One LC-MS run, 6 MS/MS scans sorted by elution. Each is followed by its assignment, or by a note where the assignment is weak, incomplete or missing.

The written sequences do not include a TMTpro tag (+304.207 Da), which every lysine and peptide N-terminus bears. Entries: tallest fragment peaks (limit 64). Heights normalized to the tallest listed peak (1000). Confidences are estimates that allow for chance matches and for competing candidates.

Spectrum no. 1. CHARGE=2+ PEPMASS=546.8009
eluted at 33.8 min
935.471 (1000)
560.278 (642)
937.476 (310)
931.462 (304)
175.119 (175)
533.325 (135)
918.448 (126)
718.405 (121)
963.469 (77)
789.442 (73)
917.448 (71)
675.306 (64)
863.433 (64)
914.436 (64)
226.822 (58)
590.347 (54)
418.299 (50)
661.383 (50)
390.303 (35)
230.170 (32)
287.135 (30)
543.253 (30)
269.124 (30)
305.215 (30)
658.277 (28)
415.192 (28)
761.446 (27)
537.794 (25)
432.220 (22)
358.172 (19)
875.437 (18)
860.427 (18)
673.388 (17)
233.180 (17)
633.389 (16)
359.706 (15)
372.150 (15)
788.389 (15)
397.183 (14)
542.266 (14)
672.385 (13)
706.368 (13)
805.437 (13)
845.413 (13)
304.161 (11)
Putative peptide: IDGAGAER, probability 0.99
Measured neutral mass: 1091.587 Da
Labelled peaks:
935.471 (1000) = none
560.278 (642) = y6
937.476 (310) = none
931.462 (304) = none
175.119 (175) = y1
533.325 (135) = b2
918.448 (126) = none
718.405 (121) = b5
963.469 (77) = none
789.442 (73) = b6
917.448 (71) = none
675.306 (64) = y7
863.433 (64) = none
914.436 (64) = none
226.822 (58) = none
590.347 (54) = b3
418.299 (50) = b1
661.383 (50) = b4
390.303 (35) = a1
230.170 (32) = none
287.135 (30) = y2-NH3
543.253 (30) = y6-NH3
269.124 (30) = none
305.215 (30) = tag ion
658.277 (28) = y7-NH3
415.192 (28) = y4-NH3
761.446 (27) = a6
537.794 (25) = p-H2O²⁺
432.220 (22) = y4
358.172 (19) = y3-NH3
875.437 (18) = none
860.427 (18) = none
673.388 (17) = none
233.180 (17) = none
633.389 (16) = a4
359.706 (15) = none
372.150 (15) = none
788.389 (15) = none
397.183 (14) = none
542.266 (14) = y6-H2O
672.385 (13) = none
706.368 (13) = none
805.437 (13) = none
845.413 (13) = none
304.161 (11) = y2

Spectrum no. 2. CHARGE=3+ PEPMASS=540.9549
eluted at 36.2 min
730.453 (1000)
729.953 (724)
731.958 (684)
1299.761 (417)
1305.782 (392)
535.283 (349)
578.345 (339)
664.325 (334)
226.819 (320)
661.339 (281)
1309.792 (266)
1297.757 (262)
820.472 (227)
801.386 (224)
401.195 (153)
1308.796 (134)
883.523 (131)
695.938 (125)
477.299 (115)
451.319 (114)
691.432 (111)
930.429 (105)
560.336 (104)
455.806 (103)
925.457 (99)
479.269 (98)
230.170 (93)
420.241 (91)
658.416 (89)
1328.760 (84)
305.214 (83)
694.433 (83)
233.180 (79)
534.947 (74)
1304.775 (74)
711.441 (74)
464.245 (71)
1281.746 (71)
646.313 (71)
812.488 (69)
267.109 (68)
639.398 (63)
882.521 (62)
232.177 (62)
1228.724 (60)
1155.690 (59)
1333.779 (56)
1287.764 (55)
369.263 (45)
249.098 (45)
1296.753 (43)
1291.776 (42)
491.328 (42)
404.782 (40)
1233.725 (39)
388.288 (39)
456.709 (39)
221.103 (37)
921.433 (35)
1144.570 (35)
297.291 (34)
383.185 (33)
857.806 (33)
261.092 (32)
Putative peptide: TATIEHEATTSR, probability 0.50; alternatively TATLEHEATTSR, probability 0.50
Measured neutral mass: 1619.843 Da
Labelled peaks, taking the likeliest candidate:
730.453 (1000) = none
729.953 (724) = none
731.958 (684) = none
1299.761 (417) = none
1305.782 (392) = none
535.283 (349) = y5
578.345 (339) = b3
664.325 (334) = y6
226.819 (320) = none
661.339 (281) = none
1309.792 (266) = none
1297.757 (262) = none
820.472 (227) = b5
801.386 (224) = y7
401.195 (153) = y7²⁺
1308.796 (134) = none
883.523 (131) = none
695.938 (125) = none
477.299 (115) = b2
451.319 (114) = none
691.432 (111) = b4
930.429 (105) = y8
560.336 (104) = b3-H2O
455.806 (103) = none
925.457 (99) = none
479.269 (98) = b6²⁺
230.170 (93) = none
420.241 (91) = none
658.416 (89) = none
1328.760 (84) = none
305.214 (83) = tag ion
694.433 (83) = none
233.180 (79) = none
534.947 (74) = p-H2O³⁺
1304.775 (74) = none
711.441 (74) = none
464.245 (71) = y4
1281.746 (71) = none
646.313 (71) = y6-H2O
812.488 (69) = none
267.109 (68) = none
639.398 (63) = none
882.521 (62) = none
232.177 (62) = none
1228.724 (60) = none
1155.690 (59) = none
1333.779 (56) = none
1287.764 (55) = none
369.263 (45) = none
249.098 (45) = none
1296.753 (43) = none
1291.776 (42) = none
491.328 (42) = none
404.782 (40) = none
1233.725 (39) = none
388.288 (39) = none
456.709 (39) = y8-H2O²⁺
221.103 (37) = none
921.433 (35) = none
1144.570 (35) = none
297.291 (34) = none
383.185 (33) = none
857.806 (33) = none
261.092 (32) = none

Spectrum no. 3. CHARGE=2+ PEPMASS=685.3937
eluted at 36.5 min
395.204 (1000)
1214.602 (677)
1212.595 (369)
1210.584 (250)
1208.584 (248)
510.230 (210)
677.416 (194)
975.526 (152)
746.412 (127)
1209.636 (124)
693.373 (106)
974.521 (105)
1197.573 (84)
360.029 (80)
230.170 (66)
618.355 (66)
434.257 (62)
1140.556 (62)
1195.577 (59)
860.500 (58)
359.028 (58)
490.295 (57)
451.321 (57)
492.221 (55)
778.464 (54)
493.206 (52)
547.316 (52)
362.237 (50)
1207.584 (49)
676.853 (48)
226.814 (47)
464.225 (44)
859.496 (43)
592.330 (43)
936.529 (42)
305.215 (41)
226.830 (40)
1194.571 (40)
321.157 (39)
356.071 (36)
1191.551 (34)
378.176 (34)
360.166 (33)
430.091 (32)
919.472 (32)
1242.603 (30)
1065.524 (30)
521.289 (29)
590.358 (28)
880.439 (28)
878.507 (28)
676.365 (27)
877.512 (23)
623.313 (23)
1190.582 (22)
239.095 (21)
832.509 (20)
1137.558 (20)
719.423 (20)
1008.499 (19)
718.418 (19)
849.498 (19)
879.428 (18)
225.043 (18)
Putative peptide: ESATPEK, probability 0.90
Measured neutral mass: 1368.773 Da
Labelled peaks:
395.204 (1000) = none
1214.602 (677) = none
1212.595 (369) = none
1210.584 (250) = none
1208.584 (248) = none
510.230 (210) = none
677.416 (194) = y3
975.526 (152) = none
746.412 (127) = none
1209.636 (124) = none
693.373 (106) = b4
974.521 (105) = none
1197.573 (84) = none
360.029 (80) = none
230.170 (66) = none
618.355 (66) = none
434.257 (62) = b1
1140.556 (62) = none
1195.577 (59) = none
860.500 (58) = none
359.028 (58) = none
490.295 (57) = none
451.321 (57) = y1
492.221 (55) = none
778.464 (54) = y4
493.206 (52) = none
547.316 (52) = none
362.237 (50) = none
1207.584 (49) = none
676.853 (48) = none
226.814 (47) = none
464.225 (44) = none
859.496 (43) = none
592.330 (43) = b3
936.529 (42) = y6
305.215 (41) = tag ion
226.830 (40) = none
1194.571 (40) = none
321.157 (39) = none
356.071 (36) = none
1191.551 (34) = none
378.176 (34) = none
360.166 (33) = none
430.091 (32) = none
919.472 (32) = b6
1242.603 (30) = none
1065.524 (30) = none
521.289 (29) = b2
590.358 (28) = none
880.439 (28) = none
878.507 (28) = none
676.365 (27) = none
877.512 (23) = none
623.313 (23) = none
1190.582 (22) = none
239.095 (21) = none
832.509 (20) = none
1137.558 (20) = none
719.423 (20) = none
1008.499 (19) = none
718.418 (19) = none
849.498 (19) = y5
879.428 (18) = none
225.043 (18) = none

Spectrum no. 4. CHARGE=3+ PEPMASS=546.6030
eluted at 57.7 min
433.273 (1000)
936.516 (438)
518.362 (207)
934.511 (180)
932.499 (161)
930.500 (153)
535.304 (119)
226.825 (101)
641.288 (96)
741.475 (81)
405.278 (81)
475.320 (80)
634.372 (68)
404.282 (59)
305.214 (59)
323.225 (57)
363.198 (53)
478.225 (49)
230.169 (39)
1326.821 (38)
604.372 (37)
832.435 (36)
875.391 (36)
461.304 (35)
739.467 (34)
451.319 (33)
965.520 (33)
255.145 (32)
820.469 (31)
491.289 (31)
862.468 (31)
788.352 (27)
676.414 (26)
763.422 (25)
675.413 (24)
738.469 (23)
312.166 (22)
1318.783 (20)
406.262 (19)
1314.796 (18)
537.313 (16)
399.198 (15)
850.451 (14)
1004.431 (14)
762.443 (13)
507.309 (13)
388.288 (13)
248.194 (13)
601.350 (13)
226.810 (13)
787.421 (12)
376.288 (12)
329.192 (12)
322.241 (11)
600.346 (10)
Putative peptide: TEVESFYDSTR, probability 0.90
Measured neutral mass: 1636.787 Da
Labelled peaks:
433.273 (1000) = none
936.516 (438) = none
518.362 (207) = none
934.511 (180) = none
932.499 (161) = none
930.500 (153) = none
535.304 (119) = b2
226.825 (101) = none
641.288 (96) = y5
741.475 (81) = none
405.278 (81) = none
475.320 (80) = none
634.372 (68) = b3
404.282 (59) = none
305.214 (59) = tag ion
323.225 (57) = none
363.198 (53) = y3
478.225 (49) = y4
230.169 (39) = none
1326.821 (38) = none
604.372 (37) = none
832.435 (36) = b5-H2O
875.391 (36) = y7
461.304 (35) = none
739.467 (34) = none
451.319 (33) = none
965.520 (33) = none
255.145 (32) = none
820.469 (31) = none
491.289 (31) = none
862.468 (31) = none
788.352 (27) = y6
676.414 (26) = none
763.422 (25) = b4
675.413 (24) = none
738.469 (23) = none
312.166 (22) = none
1318.783 (20) = none
406.262 (19) = b1
1314.796 (18) = none
537.313 (16) = none
399.198 (15) = none
850.451 (14) = b5
1004.431 (14) = y8
762.443 (13) = none
507.309 (13) = a2
388.288 (13) = none
248.194 (13) = none
601.350 (13) = none
226.810 (13) = none
787.421 (12) = none
376.288 (12) = none
329.192 (12) = none
322.241 (11) = none
600.346 (10) = none
Another precursor seems to contribute: WLASGPR, charge 2, m/z 545.82; its peaks: 329.192: y3; 600.346: y6; 675.413: b3; 762.443: b4

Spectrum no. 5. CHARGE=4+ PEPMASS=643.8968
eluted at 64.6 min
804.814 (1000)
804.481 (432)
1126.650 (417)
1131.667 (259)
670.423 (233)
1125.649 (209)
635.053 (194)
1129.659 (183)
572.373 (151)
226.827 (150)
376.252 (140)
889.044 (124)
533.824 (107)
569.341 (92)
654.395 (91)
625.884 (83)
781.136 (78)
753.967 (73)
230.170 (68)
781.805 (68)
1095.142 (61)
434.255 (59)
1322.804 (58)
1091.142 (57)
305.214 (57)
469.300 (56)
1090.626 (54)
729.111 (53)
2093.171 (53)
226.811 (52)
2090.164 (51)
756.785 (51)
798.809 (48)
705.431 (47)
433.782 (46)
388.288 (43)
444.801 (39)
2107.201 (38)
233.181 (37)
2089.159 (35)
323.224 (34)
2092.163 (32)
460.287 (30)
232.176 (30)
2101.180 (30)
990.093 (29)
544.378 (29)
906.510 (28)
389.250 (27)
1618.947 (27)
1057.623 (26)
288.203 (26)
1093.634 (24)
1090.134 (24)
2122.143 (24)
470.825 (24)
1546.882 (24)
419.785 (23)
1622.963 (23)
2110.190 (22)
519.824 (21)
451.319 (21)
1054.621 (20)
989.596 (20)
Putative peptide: EKAEALGYKPLATIR, probability 0.99
Measured neutral mass: 2571.558 Da
Labelled peaks:
804.814 (1000) = none
804.481 (432) = none
1126.650 (417) = none
1131.667 (259) = none
670.423 (233) = y6
1125.649 (209) = none
635.053 (194) = b9³⁺
1129.659 (183) = none
572.373 (151) = none
226.827 (150) = none
376.252 (140) = none
889.044 (124) = none
533.824 (107) = b4²⁺
569.341 (92) = b5²⁺
654.395 (91) = b7²⁺
625.884 (83) = b6²⁺
781.136 (78) = none
753.967 (73) = y11²⁺
230.170 (68) = none
781.805 (68) = none
1095.142 (61) = none
434.255 (59) = b1
1322.804 (58) = y9
1091.142 (57) = none
305.214 (57) = tag ion
469.300 (56) = b3²⁺
1090.626 (54) = none
729.111 (53) = none
2093.171 (53) = none
226.811 (52) = none
2090.164 (51) = none
756.785 (51) = none
798.809 (48) = none
705.431 (47) = none
433.782 (46) = b2²⁺
388.288 (43) = none
444.801 (39) = none
2107.201 (38) = none
233.181 (37) = none
2089.159 (35) = none
323.224 (34) = none
2092.163 (32) = none
460.287 (30) = y4
232.176 (30) = none
2101.180 (30) = none
990.093 (29) = none
544.378 (29) = none
906.510 (28) = none
389.250 (27) = y3
1618.947 (27) = y12-NH3
1057.623 (26) = none
288.203 (26) = y2
1093.634 (24) = none
1090.134 (24) = none
2122.143 (24) = none
470.825 (24) = none
1546.882 (24) = none
419.785 (23) = none
1622.963 (23) = none
2110.190 (22) = none
519.824 (21) = none
451.319 (21) = none
1054.621 (20) = none
989.596 (20) = none

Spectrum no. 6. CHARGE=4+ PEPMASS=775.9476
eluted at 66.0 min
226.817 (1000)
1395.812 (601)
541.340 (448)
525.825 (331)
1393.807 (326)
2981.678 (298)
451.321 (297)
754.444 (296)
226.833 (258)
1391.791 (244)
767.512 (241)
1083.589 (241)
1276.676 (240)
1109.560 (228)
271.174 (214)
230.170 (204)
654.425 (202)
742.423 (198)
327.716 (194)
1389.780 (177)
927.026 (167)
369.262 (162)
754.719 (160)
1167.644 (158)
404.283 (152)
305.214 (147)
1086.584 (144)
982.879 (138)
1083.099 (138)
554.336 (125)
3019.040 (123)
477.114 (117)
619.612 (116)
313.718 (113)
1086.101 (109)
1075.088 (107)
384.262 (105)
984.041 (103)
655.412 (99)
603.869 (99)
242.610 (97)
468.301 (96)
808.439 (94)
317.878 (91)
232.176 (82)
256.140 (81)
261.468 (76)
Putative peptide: VHIIPAAQNPLKTPVEGPTPEQR, probability 0.90
Measured neutral mass: 3099.761 Da
Labelled peaks:
226.817 (1000) = none
1395.812 (601) = none
541.340 (448) = b2
525.825 (331) = none
1393.807 (326) = none
2981.678 (298) = none
451.321 (297) = none
754.444 (296) = none
226.833 (258) = none
1391.791 (244) = none
767.512 (241) = b4
1083.589 (241) = y17²⁺
1276.676 (240) = none
1109.560 (228) = y10
271.174 (214) = b2²⁺
230.170 (204) = none
654.425 (202) = b3
742.423 (198) = none
327.716 (194) = b3²⁺
1389.780 (177) = none
927.026 (167) = y14²⁺
369.262 (162) = none
754.719 (160) = none
1167.644 (158) = y19²⁺
404.283 (152) = b1
305.214 (147) = tag ion
1086.584 (144) = none
982.879 (138) = none
1083.099 (138) = none
554.336 (125) = none
3019.040 (123) = none
477.114 (117) = none
619.612 (116) = none
313.718 (113) = none
1086.101 (109) = none
1075.088 (107) = y17-NH3²⁺
384.262 (105) = b4²⁺
984.041 (103) = y15²⁺
655.412 (99) = none
603.869 (99) = none
242.610 (97) = none
468.301 (96) = b6²⁺
808.439 (94) = none
317.878 (91) = none
232.176 (82) = none
256.140 (81) = none
261.468 (76) = none

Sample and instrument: Origin (species): Bdellovibrio bacteriovorus HD100. Conditions of this sample: strain: HD100 and K-12 MG1655; material: cell pellet; genotype: wild type; medium: Ca/HEPES buffer. enzyme=trypsin. Instrument for these spectra: Orbitrap Fusion Lumos.